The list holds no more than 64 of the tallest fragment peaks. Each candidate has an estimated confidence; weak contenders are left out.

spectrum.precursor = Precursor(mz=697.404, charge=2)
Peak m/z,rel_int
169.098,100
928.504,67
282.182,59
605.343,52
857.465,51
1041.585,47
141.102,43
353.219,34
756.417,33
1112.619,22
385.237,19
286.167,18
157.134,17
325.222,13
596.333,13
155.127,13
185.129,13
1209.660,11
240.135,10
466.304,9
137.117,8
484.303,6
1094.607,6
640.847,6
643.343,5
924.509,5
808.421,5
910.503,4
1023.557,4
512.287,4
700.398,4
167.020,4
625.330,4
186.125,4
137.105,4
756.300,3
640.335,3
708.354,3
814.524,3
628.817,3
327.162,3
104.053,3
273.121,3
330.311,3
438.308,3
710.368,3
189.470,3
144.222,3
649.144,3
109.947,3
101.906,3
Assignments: 155.127 (y1 +K[+8.0142]) | 286.167 (y2 +M) | 385.237 (y3 +V) | 484.303 (y4 +V) | 756.417 (y7 +GNT) | 857.465 (y8 +T) | 928.504 (y9 +A) | 1041.585 (y10 +L) | 1112.619 (y11 +A) | 605.343 (y12^2+ +P) | 185.129 (b2 +LA) | 282.182 (b3 +P) | 353.219 (b4 +A) | 466.304 (b5 +L) | 910.503 (b10) | 137.117 (y1-H2O) | 512.287 (y10-H2O^2+) | 1094.607 (y11-H2O) | 596.333 (y12-H2O^2+) | 157.134 (a2) | 325.222 (a4) | 438.308 (a5) | 141.102 (AP-CO internal) | 169.098 (AP internal) | 240.135 (APA internal) | 273.121 (TGN internal) | 104.053 (imm M)
Best hit: LAPALATGNTVVMK[+8.0142]
Estimated probability: 0.99
Alternative assignments: none
Chemical formula: C55[13C]6H108N14[15N]2O18S
Theoretical neutral mass: 1392.7890 Da
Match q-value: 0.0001
Protein match: Aldehyde dehydrogenase X, mitochondrial (ALDH1B1, P30837)
Location: 196-209
Protein's organism: Homo sapiens
Order not fixed by the main ion series: L1-A2, G8-T10

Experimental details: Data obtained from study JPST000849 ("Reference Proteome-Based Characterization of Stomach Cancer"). The biological source of the sample is Homo sapiens. Recorded for this sample: strain: MKN-45; material: cells; health: stomach cancer; fraction: fraction 7. Digestion enzyme: trypsin. Instrument = Q Exactive; fragmentation = HCD.